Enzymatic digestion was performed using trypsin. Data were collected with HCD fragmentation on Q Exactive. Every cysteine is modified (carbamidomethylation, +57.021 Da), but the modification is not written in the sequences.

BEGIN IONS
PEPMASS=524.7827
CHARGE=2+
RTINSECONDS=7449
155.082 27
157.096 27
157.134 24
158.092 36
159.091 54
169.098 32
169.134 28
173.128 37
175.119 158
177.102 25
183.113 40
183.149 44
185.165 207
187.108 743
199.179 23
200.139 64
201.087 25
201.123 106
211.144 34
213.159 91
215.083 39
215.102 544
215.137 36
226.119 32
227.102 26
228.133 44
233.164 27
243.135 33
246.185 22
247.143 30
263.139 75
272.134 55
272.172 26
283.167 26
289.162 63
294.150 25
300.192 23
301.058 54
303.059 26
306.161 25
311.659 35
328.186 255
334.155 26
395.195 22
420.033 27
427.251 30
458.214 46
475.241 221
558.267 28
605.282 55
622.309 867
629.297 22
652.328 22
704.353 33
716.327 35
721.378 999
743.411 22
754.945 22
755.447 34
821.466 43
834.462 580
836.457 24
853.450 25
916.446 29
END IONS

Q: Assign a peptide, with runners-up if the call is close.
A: DVIVFWNR
Chance of being right: 0.99

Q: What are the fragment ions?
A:
* 721.378 = y5
* 622.309 = y4
* 187.108 = a2
* 834.462 = y6
* 215.102 = b2
* 328.186 = b3
* 475.241 = y3
* 185.165 = int VI-CO
* 175.119 = y1
* 213.159 = int VI
* 289.162 = y2
* 605.282 = y4-NH3
* 272.134 = y2-NH3
* 159.091 = imm. W
* 458.214 = y3-NH3
* 158.092 = y1-NH3
* 311.659 = y4^2
* 704.353 = y5-NH3
* 247.143 = int VF
* 427.251 = b4
* 334.155 = int FW
* 306.161 = int FW-CO
* 300.192 = a3

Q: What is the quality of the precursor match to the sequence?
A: +0.7 ppm, based on a calculated m/z of 524.7824.

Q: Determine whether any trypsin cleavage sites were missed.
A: Count: 0.

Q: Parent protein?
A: Cyclic di-GMP-binding protein (aq_1400, O67400), residues 507 to 514.

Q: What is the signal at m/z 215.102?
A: m/z 215.102: b2, the first 2 residues (DV), charge 1+.